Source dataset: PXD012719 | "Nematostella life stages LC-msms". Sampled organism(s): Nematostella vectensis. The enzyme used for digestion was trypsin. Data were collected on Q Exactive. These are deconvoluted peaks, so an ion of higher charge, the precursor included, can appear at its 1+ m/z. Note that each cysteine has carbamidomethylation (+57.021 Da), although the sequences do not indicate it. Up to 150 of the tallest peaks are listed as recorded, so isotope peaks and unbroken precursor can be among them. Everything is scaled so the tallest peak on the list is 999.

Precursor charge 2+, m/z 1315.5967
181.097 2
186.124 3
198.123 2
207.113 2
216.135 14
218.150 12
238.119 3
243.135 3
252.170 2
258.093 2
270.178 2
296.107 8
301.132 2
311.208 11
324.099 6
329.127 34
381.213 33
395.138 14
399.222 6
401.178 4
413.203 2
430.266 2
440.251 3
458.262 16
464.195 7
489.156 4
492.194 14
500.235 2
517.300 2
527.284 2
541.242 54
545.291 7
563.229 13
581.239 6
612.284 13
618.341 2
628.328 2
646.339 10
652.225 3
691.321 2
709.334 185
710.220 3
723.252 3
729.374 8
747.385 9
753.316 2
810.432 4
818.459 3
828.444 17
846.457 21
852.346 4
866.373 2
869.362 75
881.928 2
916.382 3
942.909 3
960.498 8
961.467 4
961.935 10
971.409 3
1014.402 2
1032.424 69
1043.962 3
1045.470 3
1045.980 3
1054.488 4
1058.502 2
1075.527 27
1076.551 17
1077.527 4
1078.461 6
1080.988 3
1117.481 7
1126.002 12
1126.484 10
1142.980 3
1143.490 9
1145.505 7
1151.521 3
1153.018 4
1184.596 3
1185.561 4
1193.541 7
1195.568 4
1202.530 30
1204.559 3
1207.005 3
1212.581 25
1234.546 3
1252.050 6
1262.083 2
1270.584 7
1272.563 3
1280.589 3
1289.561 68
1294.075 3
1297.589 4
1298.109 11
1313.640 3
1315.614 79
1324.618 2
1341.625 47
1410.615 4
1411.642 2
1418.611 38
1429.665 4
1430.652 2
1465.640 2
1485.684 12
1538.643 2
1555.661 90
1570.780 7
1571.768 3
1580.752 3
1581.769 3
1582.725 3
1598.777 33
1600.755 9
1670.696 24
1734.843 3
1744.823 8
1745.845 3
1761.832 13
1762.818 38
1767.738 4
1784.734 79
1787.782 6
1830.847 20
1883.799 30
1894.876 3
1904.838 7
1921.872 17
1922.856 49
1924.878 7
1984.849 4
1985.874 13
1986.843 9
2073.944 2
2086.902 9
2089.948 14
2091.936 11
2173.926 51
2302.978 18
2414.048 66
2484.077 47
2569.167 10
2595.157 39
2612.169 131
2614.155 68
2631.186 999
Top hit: SKLESTTVNDHESGIYCPACYAK
Est. probability: 99%
Next best: none found
Formula: C111H172N30O40S2
Share of listed intensity explained: 41%
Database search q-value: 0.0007
Protein: Cysteine and glycine-rich protein (muscle Lim 1.2, I2G9D7)
Stretches of unproven order: S1-K2, L3-E4
What each peak is: b2-H2O (198.123) | b2 (216.135) | y2 (218.150) | int LE (243.135) | int YC-CO (296.107) | b3-H2O (311.208) | int YC (324.099) | int CPA (329.127) | y3 (381.213) | int ACY (395.138) | a4 (430.266) | b4-H2O (440.251) | b4 (458.262) | int CPAC (489.156) | int YCPA (492.194) | a5 (517.300) | b5-H2O (527.284) | y4 (541.242) | b5 (545.291) | int PACYA (563.229) | y5 (612.284) | a6 (618.341) | b6-H2O (628.328) | b6 (646.339) | y6 (709.334) | b7-H2O (729.374) | b7 (747.385) | a8 (818.459) | b8-H2O (828.444) | b8 (846.457) | y7-NH3 (852.346) | y7 (869.362) | b9 (960.498) | y8 (1032.424) | b19++ (1045.470) | b19++ isotope (1045.980) | b10-NH3 (1058.502) | b10 (1075.527) | y19-NH3++ (1078.461) | y20-NH3++ (1142.980) | y9 (1145.505) | a11 (1184.596) | b11-NH3 (1195.568) | y10 (1202.530) | b11 (1212.581) | y11 (1289.561) | a12 (1313.640) | b12-NH3 (1324.618) | b12 (1341.625) | b13-NH3 (1411.642) | y12 (1418.611) | b14 (1485.684) | y13-NH3 (1538.643) | y13 (1555.661) | a15 (1570.780) | b15-H2O (1580.752) | b15 (1598.777) | y14 (1670.696) | b16-NH3 (1744.823) | b16 (1761.832) | y15 (1784.734) | y16 (1883.799) | b17-NH3 (1904.838) | b17 (1921.872) | y17 (1984.849) | b19 (2089.948) | b22 (2484.077)